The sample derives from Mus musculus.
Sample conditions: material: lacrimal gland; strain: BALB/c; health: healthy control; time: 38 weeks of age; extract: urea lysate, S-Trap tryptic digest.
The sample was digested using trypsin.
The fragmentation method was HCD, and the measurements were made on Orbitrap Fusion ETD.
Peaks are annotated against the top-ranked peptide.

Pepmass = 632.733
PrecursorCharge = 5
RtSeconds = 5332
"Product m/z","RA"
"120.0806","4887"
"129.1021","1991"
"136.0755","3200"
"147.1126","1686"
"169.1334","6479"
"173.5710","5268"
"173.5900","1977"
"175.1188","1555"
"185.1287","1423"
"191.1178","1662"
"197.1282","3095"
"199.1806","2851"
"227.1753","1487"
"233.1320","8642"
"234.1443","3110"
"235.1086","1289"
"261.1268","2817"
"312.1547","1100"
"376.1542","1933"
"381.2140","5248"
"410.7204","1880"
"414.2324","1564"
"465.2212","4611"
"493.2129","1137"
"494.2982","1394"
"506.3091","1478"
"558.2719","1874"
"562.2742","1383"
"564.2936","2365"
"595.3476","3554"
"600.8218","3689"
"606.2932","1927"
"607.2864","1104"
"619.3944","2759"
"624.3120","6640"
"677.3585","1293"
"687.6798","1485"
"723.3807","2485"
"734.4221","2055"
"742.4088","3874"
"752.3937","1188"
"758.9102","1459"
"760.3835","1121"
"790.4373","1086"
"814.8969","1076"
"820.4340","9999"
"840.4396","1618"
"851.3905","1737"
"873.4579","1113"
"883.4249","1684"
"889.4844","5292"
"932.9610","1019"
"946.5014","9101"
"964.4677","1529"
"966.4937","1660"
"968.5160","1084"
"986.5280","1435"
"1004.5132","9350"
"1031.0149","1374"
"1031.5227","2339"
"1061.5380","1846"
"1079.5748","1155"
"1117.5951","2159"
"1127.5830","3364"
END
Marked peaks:
* 175.12 = y1 +R
* 506.31 = y4 +AFL
* 619.39 = y5 +L
* 734.42 = y6 +D
* 946.50 = y8 +PD
* 1061.54 = y9 +D
* 814.90 = y14++
* 883.42 = y15++ +H
* 932.96 = y16++ +V
* 1031.01 = y18++ +PV
* 687.68 = y18+++
* 465.22 = b5
* 562.27 = b6 +P
* 760.38 = b8 +PT
* 873.46 = b9 +L
* 564.29 = PVVHM internal
* 120.08 = imm(F)
* 1031.52 = y18++ iso1
Proposed sequence: AAHANPPTLLLPVVHMLEGHDPDDLAFLR
How sure: 99%
Could also be: none found
Molecular formula: C143H223N39O40S
Calculated mass: 3158.6335 Da
Intensity explained: 25%
Cleavages seen: 14 of 28
From protein: Mannosyl-oligosaccharide glucosidase (Mogs, Q80UM7)
Taxon: Mus musculus